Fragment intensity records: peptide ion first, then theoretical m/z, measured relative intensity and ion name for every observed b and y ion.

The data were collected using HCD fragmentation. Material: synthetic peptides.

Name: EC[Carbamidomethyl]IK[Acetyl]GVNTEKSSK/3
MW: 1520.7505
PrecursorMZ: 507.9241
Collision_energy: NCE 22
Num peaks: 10
290.08 4 b2
340.18 2 y6^2+
397.21 11 y7^2+
446.74 4 y8^2+
475.25 100 y9^2+
560.30 53 y10^2+
616.85 37 y11^2+
679.36 1 y6
696.86 2 y12^2+
793.41 3 y7

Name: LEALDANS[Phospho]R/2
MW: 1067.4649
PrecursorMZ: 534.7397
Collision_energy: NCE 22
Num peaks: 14
175.12 2 y1
243.13 82 b2
314.17 45 b3
378.16 1 y6^2+
413.68 9 y7^2+
427.26 11 b4
456.16 4 y3
478.20 6 y8^2+
527.20 18 y4
542.28 5 b5
642.22 53 y5
755.31 29 y6
826.35 100 y7
955.39 8 y8

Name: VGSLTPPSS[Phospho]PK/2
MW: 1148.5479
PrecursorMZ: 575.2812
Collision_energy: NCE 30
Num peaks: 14
147.11 10 y1
157.10 10 b2
244.13 23 b3
244.17 8 y2
346.65 6 y6^2+
357.21 5 b4
397.18 5 y7^2+
458.26 15 b5
498.20 4 y4
692.30 100 y6
793.35 29 y7
906.43 6 y8
993.47 2 y9
1050.49 6 y10

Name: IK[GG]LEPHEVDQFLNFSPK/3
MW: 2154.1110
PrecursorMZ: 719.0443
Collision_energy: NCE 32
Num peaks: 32
147.11 15 y1
244.17 68 y2
331.20 29 y3
356.23 25 b2
416.74 38 b6^2+
469.31 7 b3
478.27 11 y4
481.26 45 b7^2+
530.79 7 b8^2+
588.31 18 b9^2+
592.31 23 y5
598.36 21 b4
652.34 16 b10^2+
695.41 7 b5
705.39 24 y6
725.87 19 b11^2+
730.86 25 y12^2+
779.39 100 y13^2+
782.41 11 b12^2+
832.47 7 b6
839.43 9 b13^2+
843.91 6 y14^2+
852.46 24 y7
900.45 37 y15^2+
912.97 5 b14^2+
961.51 4 b7
980.52 20 y8
1021.52 27 y16^2+
1095.55 43 y9
1194.62 31 y10
1323.66 28 y11
1557.77 8 y13

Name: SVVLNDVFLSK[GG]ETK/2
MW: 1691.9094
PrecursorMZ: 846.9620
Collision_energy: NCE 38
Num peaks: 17
147.11 7 y1
187.11 100 b2
248.16 9 y2
286.18 54 b3
377.20 6 y3
399.26 3 b4
513.30 2 b5
619.34 25 y4
628.33 2 b6
706.37 50 y5
819.46 31 y6
966.53 44 y7
1065.59 14 y8
1180.62 13 y9
1294.66 18 y10
1407.75 7 y11
1506.82 3 y12